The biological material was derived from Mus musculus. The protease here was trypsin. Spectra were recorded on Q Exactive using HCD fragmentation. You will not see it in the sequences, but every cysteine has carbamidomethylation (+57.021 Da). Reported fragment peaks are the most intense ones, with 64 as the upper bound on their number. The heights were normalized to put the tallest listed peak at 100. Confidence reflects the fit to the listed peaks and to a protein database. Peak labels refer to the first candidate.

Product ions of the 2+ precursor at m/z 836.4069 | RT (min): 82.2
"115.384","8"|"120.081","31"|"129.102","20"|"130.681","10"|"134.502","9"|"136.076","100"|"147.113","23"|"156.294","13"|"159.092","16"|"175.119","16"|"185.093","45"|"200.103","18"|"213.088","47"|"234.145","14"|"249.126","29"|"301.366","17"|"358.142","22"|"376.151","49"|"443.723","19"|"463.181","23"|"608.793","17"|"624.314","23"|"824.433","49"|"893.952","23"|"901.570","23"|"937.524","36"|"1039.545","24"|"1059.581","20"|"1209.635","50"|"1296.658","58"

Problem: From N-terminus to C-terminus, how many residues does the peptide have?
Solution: Its length is 15 residues.

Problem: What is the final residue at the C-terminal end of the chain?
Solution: Lysine, symbol K.

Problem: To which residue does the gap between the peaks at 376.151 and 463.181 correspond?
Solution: The spacing comes out at 87.030. That corresponds to serine (S), residue mass 87.032.

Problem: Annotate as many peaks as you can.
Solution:
* 147.113 = y1+ +K
* 624.314 = y5+
* 824.433 = y7+ +SL
* 937.524 = y8+ +I
* 1209.635 = y11+ +GNT
* 1296.658 = y12+ +S
* 213.088 = b2+ +DP
* 376.151 = b3+ +Y
* 463.181 = b4+ +S
* 129.102 = y1-H2O+
* 358.142 = b3-H2O+
* 185.093 = a2+
* 200.103 = QA internal
* 120.081 = imm. F
* 136.076 = imm. Y

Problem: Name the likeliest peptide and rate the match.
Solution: DPYSGNTISLFQAMK 99%

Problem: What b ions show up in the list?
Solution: b2, b3 and b4.

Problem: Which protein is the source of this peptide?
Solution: Plectin (Plec, Q9QXS1), residues 3582 to 3596.

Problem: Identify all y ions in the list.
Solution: y1, y5, y7, y8, y11 and y12.

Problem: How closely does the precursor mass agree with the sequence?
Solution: The mass error is +1.1 ppm, as the calculated m/z is 836.4060.